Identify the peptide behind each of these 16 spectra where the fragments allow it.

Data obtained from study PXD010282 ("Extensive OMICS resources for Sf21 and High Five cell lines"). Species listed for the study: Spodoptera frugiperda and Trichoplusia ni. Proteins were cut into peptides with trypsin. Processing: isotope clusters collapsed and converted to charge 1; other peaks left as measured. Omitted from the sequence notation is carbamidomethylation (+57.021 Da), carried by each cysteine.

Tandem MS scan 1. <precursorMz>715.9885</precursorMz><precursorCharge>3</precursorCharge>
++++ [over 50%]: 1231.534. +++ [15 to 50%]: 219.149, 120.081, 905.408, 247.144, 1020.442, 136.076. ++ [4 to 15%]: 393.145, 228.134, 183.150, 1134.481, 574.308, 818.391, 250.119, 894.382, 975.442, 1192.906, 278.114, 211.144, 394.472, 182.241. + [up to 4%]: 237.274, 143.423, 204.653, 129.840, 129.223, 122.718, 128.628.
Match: FVINYDYPNN[Deamidated]SEDYVHR
Probability correct: 0.85
Also possible: FVINYDYPN[Deamidated]NSEDYVHR [0.05]
Chemical formula: C97H132N24O32; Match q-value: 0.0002; Measured neutral mass: 2144.944 Da
What each peak is (first sequence): 120.081 imm. F, 136.076 imm. Y, 219.149 a(2), 228.134 IN internal, 247.144 b(2), 250.119 NY-CO internal, 278.114 NY internal, 574.308 y(4), 818.391 y(6), 905.408 y(7), 1020.442 y(8), 1134.481 y(9), 1231.534 y(10)

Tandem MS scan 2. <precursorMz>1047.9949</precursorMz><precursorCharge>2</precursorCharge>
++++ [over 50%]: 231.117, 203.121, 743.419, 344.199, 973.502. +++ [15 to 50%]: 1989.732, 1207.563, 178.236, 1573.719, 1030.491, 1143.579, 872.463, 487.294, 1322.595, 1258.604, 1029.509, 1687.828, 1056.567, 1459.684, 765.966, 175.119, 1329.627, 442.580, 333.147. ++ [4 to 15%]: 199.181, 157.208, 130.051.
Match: MVILDEADSM[Oxidation]TEGAQQALR isolated at M+1
Probability correct: 0.99
Chemical formula: C85H144N24O33S2; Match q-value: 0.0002; Measured neutral mass: 2093.975 Da (M+1 peak)
What each peak is: 175.119 y(1), 203.121 a(2), 231.117 b(2), 344.199 b(3), 487.294 y(4), 743.419 y(7), 872.463 y(8), 973.502 y(9), 1143.579 y(11)-CH4SO, 1207.563 y(11), 1258.604 y(12)-CH4SO, 1322.595 y(12), 1329.627 y(13)-CH4SO

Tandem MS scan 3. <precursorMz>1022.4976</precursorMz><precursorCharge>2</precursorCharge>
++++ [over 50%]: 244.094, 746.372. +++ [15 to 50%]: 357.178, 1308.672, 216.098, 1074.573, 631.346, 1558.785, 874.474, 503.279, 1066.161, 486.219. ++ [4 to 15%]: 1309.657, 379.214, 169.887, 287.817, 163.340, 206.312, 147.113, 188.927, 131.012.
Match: NELESYAYSIKN[Deamidated]QLQDK
Probability correct: 0.95
Chemical formula: C89H138N22O33; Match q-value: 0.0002; Measured neutral mass: 2042.981 Da
What each peak is: 147.113 y(1), 216.098 a(2), 244.094 b(2), 357.178 b(3), 486.219 b(4), 503.279 y(4), 631.346 y(5), 746.372 y(6), 874.474 y(7), 1074.573 y(9), 1308.672 y(11), 1558.785 y(13)

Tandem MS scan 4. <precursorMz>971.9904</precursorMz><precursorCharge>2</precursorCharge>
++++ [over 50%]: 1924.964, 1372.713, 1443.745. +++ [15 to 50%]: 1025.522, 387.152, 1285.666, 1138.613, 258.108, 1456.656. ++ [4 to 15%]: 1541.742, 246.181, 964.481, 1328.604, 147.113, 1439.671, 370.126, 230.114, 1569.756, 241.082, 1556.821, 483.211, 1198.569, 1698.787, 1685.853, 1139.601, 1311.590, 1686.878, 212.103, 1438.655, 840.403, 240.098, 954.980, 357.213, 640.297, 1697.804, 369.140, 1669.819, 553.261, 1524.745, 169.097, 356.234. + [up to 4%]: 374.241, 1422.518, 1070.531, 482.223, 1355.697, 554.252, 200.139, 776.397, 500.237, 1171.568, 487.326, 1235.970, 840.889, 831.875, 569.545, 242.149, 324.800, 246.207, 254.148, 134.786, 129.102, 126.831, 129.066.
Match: QEELASFISTAEQLQVK with a sodium ion in place of a proton (+21.982 Da) (unlocalised)
Probability correct: 0.90
Measured neutral mass: 1941.966 Da
What each peak is: 129.102 y(1)-H2O, 147.113 y(1), 230.114 a(2), 240.098 b(2)-H2O, 241.082 b(2)-NH3, 242.149 QL internal, 246.181 y(2), 258.108 b(2), 357.213 y(3)-NH3, 369.140 b(3)-H2O, 370.126 b(3)-NH3, 374.241 y(3), 387.152 b(3), 482.223 b(4)-H2O, 483.211 b(4)-NH3, 487.326 y(4), 500.237 b(4), 553.261 b(5)-H2O, 554.252 b(5)-NH3, 640.297 b(6)-H2O, 1025.522 y(9), 1138.613 y(10), 1285.666 y(11), 1311.590 b(12)-NH3, 1328.604 b(12), 1355.697 y(12)-NH3, 1372.713 y(12), 1438.655 b(13)-H2O, 1439.671 b(13)-H2O M+1, 1443.745 y(13), 1456.656 b(13), 1541.742 a(14), 1556.821 y(14), 1569.756 b(14), 1685.853 y(15), 1697.804 b(15)

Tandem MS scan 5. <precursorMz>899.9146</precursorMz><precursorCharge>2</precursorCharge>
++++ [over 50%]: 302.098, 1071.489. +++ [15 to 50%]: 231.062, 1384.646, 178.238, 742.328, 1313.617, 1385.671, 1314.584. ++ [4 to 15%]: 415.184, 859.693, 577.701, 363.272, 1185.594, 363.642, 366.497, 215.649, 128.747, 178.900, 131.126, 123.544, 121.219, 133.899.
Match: DDAIAELDTLSEESYK
Probability correct: 0.90
Chemical formula: C76H119N17O33; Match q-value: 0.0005; Measured neutral mass: 1797.815 Da
What each peak is: 231.062 b(2), 302.098 b(3), 415.184 b(4), 742.328 y(6), 1071.489 y(9), 1313.617 y(11), 1384.646 y(12)

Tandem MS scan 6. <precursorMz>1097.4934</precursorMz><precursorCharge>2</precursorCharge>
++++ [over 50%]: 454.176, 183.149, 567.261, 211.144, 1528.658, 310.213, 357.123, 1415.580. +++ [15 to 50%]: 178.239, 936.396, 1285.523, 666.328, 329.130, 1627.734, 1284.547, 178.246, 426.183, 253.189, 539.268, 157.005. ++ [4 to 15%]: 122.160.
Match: CN[Ammonia-loss]VPLVLMNSFNTDDDTQK
Probability correct: 0.40
Measured neutral mass: 2192.972 Da
What each peak is: 183.149 PL-CO internal, 211.144 PL internal, 310.213 VPL internal, 329.130 a(3), 357.123 b(3), 426.183 a(4), 454.176 b(4), 539.268 a(5), 567.261 b(5), 666.328 b(6), 936.396 y(8), 1284.547 y(11), 1415.580 y(12), 1528.658 y(13), 1627.734 y(14)

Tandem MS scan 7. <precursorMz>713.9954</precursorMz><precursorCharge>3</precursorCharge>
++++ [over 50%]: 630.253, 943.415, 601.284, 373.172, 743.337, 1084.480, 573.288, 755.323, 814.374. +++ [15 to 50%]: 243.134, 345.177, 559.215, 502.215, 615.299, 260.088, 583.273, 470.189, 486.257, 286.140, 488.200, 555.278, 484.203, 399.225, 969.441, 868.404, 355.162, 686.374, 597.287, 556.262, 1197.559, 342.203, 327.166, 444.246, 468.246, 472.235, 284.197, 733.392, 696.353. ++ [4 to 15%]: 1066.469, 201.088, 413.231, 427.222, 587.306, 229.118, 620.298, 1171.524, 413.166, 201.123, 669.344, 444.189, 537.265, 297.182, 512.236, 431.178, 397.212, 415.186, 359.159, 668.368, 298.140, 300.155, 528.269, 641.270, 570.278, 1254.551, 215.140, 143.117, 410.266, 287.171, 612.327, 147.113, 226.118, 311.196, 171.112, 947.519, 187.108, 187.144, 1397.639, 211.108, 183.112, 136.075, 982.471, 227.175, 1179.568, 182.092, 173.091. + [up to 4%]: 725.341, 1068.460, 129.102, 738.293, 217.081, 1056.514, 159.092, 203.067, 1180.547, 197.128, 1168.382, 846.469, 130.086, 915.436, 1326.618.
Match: QAFD[Dehydrated]DAIAELDTLNEDSYK
Probability correct: 0.45
Also possible: QAFDD[Dehydrated]AIAELDTLNEDSYK [0.40]
Measured neutral mass: 2138.964 Da
What each peak is (first sequence): 129.102 y(1)-H2O, 130.086 y(1)-NH3, 136.075 imm. Y, 147.113 y(1), 182.092 b(2)-H2O, 300.155 DAI internal, 397.212 y(3), 444.189 b(4), 512.236 y(4), 559.215 b(5), 630.253 b(6), 641.270 y(5), 738.293 y(6)-NH3, 743.337 b(7), 755.323 y(6), 814.374 b(8), 868.404 y(7), 943.415 b(9), 969.441 y(8), 1056.514 b(10), 1066.469 y(9)-H2O, 1084.480 y(9), 1171.524 b(11), 1179.568 y(10)-H2O, 1180.547 y(10)-NH3, 1197.559 y(10), 1254.551 b(12)-H2O, 1326.618 y(11), 1397.639 y(12)

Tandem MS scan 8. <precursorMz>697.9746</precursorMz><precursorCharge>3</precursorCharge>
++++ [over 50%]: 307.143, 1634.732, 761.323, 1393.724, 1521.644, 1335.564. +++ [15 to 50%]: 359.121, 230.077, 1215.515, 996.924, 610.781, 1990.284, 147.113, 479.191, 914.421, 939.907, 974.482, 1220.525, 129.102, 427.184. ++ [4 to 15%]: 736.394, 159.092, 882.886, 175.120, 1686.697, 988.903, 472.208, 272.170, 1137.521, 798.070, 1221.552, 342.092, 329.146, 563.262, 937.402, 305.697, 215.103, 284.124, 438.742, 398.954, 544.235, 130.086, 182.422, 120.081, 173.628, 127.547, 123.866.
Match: VN[Deamidated]NELWDMDRPLEGDCK
Probability correct: 0.55
Also possible: VNN[Deamidated]ELWDMDRPLEGDCK [0.35]
Measured neutral mass: 2090.902 Da
What each peak is (first sequence): 129.102 y(1)-H2O, 130.086 y(1)-NH3, 147.113 y(1), 159.092 imm. W, 215.103 b(2), 230.077 N[Deamidated]N internal, 307.143 y(2), 329.146 b(3), 359.121 N[Deamidated]NE internal, 479.191 y(4), 761.323 y(12)^2+, 974.482 y(8), 996.924 y(16)^2+, 1335.564 y(11), 1521.644 y(12), 1634.732 y(13)

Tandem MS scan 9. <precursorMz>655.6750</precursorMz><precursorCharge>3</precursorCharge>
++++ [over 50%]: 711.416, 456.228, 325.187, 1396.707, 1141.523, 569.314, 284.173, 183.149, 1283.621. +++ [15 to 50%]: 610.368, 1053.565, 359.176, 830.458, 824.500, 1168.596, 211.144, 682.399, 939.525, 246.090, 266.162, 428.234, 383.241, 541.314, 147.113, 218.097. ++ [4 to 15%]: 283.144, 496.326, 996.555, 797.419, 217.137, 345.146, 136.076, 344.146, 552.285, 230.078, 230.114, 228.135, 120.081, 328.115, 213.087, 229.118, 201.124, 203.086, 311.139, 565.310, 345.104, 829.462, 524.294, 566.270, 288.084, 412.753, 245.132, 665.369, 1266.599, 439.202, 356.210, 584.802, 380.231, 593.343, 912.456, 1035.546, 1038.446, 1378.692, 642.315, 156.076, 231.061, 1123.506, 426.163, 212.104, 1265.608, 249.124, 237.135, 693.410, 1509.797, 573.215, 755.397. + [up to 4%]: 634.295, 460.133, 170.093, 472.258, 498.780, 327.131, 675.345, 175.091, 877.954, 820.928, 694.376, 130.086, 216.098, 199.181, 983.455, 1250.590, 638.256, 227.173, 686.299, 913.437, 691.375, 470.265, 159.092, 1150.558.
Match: PLNMILDDGGDLTNLVHK
Probability correct: 0.99
Chemical formula: C85H141N23O28S; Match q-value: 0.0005; Measured neutral mass: 1964.003 Da
What each peak is: 130.086 y(1)-NH3, 147.113 y(1), 183.149 a(2), 201.124 LD-CO internal, 211.144 b(2), 216.098 TN internal, 217.137 MI-CO internal, 218.097 NM-CO internal, 228.135 LN internal, 229.118 LD internal, 230.078 DGG internal, 231.061 DD internal, 237.135 VH internal, 245.132 MI internal, 246.090 NM internal, 266.162 y(2)-H2O, 284.173 y(2), 288.084 DDG internal, 325.187 b(3), 344.146 LDD internal, 345.104 DDGG internal, 356.210 y(6)^2+, 359.176 LNM internal, 383.241 y(3), 412.753 y(7)^2+, 428.234 a(4), 439.202 b(4)-NH3, 456.228 b(4), 470.265 y(8)^2+, 472.258 LNMI internal, 496.326 y(4), 498.780 y(9)^2+, 541.314 a(5), 552.285 b(5)-NH3, 569.314 b(5), 584.802 y(11)^2+, 593.343 y(5)-NH3, 610.368 y(5), 642.315 y(12)^2+, 665.369 b(6)-NH3, 682.399 b(6), 693.410 y(6)-H2O, 711.416 y(6), 755.397 y(14)^2+, 797.419 b(7), 820.928 y(15)^2+, 824.500 y(7), 912.456 b(8), 939.525 y(8), 996.555 y(9), 1035.546 y(10)-H2O, 1053.565 y(10), 1123.506 b(11)-H2O, 1141.523 b(11), 1168.596 y(11), 1265.608 y(12)-H2O, 1266.599 y(12)-NH3, 1283.621 y(12), 1378.692 y(13)-H2O, 1396.707 y(13), 1509.797 y(14)

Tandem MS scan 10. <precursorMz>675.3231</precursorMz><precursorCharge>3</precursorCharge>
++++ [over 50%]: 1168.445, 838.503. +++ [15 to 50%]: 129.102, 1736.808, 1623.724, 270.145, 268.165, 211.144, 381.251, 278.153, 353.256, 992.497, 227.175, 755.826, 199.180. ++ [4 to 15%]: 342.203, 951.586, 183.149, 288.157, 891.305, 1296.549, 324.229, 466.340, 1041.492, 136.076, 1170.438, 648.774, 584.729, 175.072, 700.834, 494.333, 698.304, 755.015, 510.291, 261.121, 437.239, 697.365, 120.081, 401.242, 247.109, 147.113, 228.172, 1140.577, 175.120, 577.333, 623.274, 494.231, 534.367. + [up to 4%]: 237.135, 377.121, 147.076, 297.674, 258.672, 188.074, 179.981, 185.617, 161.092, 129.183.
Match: SSIILDVKPW[Dioxidation]DDETDMK
Probability correct: 0.45
Also possible: SSILLDVKPW[Dioxidation]DDETDMK [0.45]
Measured neutral mass: 2022.947 Da
What each peak is (first sequence): 129.102 y(1)-H2O, 147.076 a(2), 147.113 y(1), 175.072 b(2), 199.180 II-CO internal, 227.175 II internal, 228.172 VK internal, 270.145 b(3)-H2O, 278.153 y(2), 288.157 b(3), 342.203 ILD internal, 401.242 b(4), 494.231 y(4), 584.729 y(9)^2+, 623.274 y(5), 648.774 y(10)^2+, 698.304 y(11)^2+, 755.826 y(12)^2+, 838.503 b(8)-H2O, 1168.445 y(9), 1296.549 y(10), 1623.724 y(13), 1736.808 y(14)

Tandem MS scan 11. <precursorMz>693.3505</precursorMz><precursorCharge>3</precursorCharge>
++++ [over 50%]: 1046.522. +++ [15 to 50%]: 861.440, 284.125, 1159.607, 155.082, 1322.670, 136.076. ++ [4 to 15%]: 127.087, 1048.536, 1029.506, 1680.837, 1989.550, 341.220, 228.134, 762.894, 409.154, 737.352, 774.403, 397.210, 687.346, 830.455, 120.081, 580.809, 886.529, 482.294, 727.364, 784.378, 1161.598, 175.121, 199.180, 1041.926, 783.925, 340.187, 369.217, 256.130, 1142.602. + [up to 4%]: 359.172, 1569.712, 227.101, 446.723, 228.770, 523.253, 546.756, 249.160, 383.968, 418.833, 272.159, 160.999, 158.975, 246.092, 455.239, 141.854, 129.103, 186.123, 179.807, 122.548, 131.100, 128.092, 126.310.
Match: GPELLNMYIGQSEENVRK isolated at M+1
Probability correct: 0.99
Chemical formula: C89H145N25O30S; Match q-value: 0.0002; Measured neutral mass: 2077.030 Da (M+1 peak)
What each peak is: 127.087 a(2), 128.092 a(2) M+1, 129.103 y(1)-H2O, 136.076 imm. Y, 155.082 b(2), 227.101 PE internal, 228.134 LN internal, 246.092 NM internal, 256.130 a(3), 284.125 b(3), 340.187 PEL internal, 341.220 LLN internal, 359.172 LNM internal, 397.210 b(4), 409.154 NMY internal, 687.346 precursor-NH3^3+, 727.364 y(12)^2+, 737.352 b(7)-H2O, 774.403 y(6), 784.378 y(13)^2+, 861.440 y(7), 1029.506 y(9)-NH3, 1046.522 y(9), 1159.607 y(10), 1322.670 y(11), 1680.837 y(14)

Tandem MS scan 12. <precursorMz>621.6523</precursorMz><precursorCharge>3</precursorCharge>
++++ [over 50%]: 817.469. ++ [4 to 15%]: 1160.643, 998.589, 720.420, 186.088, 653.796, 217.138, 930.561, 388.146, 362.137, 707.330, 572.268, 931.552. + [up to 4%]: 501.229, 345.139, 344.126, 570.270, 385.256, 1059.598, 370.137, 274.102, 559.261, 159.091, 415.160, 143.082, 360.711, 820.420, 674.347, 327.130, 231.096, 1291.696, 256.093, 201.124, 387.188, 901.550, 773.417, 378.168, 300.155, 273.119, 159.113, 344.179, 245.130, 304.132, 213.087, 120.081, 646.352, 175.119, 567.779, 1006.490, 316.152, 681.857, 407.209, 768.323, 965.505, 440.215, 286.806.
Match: [Carbamyl]-AASDIAMTELPPTHPIR
Probability correct: 0.85
Chemical formula: C80H131N23O26S; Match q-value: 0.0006; Measured neutral mass: 1861.935 Da
What each peak is: 175.119 y(1), 186.088 b(2), 213.087 TE-H2O internal, 231.096 TE internal, 256.093 ASD-H2O internal, 273.119 b(3), 274.102 ASD internal, 300.155 DIA internal, 304.132 AMT internal, 316.152 SDI internal, 344.126 MTE-H2O internal, 344.179 TEL internal, 360.711 y(6)^2+, 362.137 MTE internal, 370.137 b(4)-H2O, 385.256 y(3), 387.188 ASDI internal, 388.146 b(4), 501.229 b(5), 572.268 b(6), 646.352 y(11)^2+, 681.857 y(12)^2+, 720.420 y(6), 817.469 y(7), 930.561 y(8), 1059.598 y(9), 1160.643 y(10), 1291.696 y(11)

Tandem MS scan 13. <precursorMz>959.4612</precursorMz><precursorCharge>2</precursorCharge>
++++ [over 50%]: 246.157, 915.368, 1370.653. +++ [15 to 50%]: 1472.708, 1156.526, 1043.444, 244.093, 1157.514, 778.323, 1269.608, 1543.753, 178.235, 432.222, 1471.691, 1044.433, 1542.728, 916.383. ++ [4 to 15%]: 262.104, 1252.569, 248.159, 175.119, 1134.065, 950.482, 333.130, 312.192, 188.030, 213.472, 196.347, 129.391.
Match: SSSIATTLLQHCADADAR isolated at M+1
Probability correct: 0.99
Chemical formula: C77H129N25O30S; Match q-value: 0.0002; Measured neutral mass: 1916.908 Da (M+1 peak)
What each peak is: 175.119 y(1), 244.093 b(3)-H2O, 246.157 y(2), 262.104 b(3), 432.222 y(4), 778.323 y(7), 915.368 y(8), 1043.444 y(9), 1156.526 y(10), 1252.569 y(11)-NH3, 1269.608 y(11), 1370.653 b(13), 1471.691 y(13), 1542.728 y(14)

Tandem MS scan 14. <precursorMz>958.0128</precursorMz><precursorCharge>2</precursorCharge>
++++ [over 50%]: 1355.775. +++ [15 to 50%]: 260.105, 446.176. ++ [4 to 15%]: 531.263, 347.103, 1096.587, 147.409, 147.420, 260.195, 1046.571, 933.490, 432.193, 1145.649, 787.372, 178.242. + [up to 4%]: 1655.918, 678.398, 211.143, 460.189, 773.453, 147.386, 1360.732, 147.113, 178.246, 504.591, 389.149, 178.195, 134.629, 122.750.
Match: VCEGIPIVLCGNKVDIK isolated at M+1
Probability correct: 0.99
Chemical formula: C83H144N22O25S2; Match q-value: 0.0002; Measured neutral mass: 1914.011 Da (M+1 peak)
What each peak is: 147.113 y(1), 211.143 IP internal, 260.105 b(2), 260.195 y(2), 347.103 CEG internal, 389.149 b(3), 446.176 b(4), 460.189 CEGI internal, 678.398 y(12)^2+, 773.453 y(7), 933.490 y(8), 1046.571 y(9), 1145.649 y(10), 1355.775 y(12)

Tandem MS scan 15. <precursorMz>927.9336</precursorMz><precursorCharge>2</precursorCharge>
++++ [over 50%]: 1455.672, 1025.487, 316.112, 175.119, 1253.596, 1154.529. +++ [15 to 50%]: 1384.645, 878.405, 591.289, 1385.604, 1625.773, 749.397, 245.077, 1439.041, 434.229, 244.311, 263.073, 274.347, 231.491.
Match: N[Deamidated]GVQAMVEFESVESATR
Probability correct: 0.80
Measured neutral mass: 1853.853 Da
What each peak is: 175.119 y(1), 434.229 y(4), 878.405 y(8), 1025.487 y(9), 1154.529 y(10), 1253.596 y(11), 1384.645 y(12), 1455.672 y(13)

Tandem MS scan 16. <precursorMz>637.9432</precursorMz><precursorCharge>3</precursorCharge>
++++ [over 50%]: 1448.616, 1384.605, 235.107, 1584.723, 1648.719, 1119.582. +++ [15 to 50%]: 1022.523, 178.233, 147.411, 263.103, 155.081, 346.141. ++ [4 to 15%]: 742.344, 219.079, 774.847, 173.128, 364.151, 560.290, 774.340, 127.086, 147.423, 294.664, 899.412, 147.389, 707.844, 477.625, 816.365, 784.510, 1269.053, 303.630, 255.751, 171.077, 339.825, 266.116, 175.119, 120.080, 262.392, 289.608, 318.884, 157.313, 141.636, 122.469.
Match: DFTVSAM[Oxidation]HGDMDQRER isolated at M+1
Probability correct: 0.50
Also possible: DFTVSAMHGDM[Oxidation]DQRER isolated at M+1 [0.25]
Measured neutral mass: 1910.808 Da (M+1 peak)
What each peak is (first sequence): 120.080 imm. F, 175.119 y(1), 235.107 a(2), 263.103 b(2), 294.664 y(4)^2+, 346.141 b(3)-H2O, 364.151 b(3), 742.344 y(13)-CH4SO^2+, 774.340 y(13)^2+, 774.847 y(13)^2+ M+1, 1384.605 y(12)-CH4SO, 1584.723 y(14)-CH4SO, 1648.719 y(14)